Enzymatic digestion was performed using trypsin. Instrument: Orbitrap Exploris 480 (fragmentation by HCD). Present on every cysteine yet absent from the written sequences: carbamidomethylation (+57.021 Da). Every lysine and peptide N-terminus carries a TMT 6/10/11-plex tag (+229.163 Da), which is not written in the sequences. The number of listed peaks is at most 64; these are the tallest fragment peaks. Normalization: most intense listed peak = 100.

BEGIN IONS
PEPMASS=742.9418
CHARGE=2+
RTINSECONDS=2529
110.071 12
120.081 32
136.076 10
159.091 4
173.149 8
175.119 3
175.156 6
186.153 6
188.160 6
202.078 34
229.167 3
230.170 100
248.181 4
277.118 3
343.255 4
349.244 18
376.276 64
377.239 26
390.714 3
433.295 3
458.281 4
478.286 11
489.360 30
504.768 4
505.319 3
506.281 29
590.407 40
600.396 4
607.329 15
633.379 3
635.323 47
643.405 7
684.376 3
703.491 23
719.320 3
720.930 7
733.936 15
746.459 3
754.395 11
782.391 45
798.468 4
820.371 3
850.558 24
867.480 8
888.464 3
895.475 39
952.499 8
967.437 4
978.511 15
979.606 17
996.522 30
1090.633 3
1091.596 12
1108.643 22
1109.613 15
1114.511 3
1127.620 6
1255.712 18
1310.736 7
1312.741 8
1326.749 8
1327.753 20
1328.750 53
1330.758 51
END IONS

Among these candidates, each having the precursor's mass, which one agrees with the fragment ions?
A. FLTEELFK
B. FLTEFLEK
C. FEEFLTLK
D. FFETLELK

FEEFLTLK, choice C. b and y ions matched to peaks: 4 for A, 6 for B, 14 for C and 8 for D.

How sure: 99%
Explained peaks: 376.276 (y1), 489.360 (y2), 590.407 (y3), 703.491 (y4), 850.558 (y5), 979.606 (y6), 1108.643 (y7), 377.239 (b1), 506.281 (b2), 635.323 (b3), 782.391 (b4), 895.475 (b5), 996.522 (b6), 1109.613 (b7), 1090.633 (y7-H2O), 978.511 (b6-H2O), 1091.596 (b7-H2O), 349.244 (a1), 478.286 (a2), 607.329 (a3), 754.395 (a4), 867.480 (a5), 733.936 (prec-H2O²⁺), 277.118 (internal EF), 120.081 (imm. F), 230.170 (cleaved tag)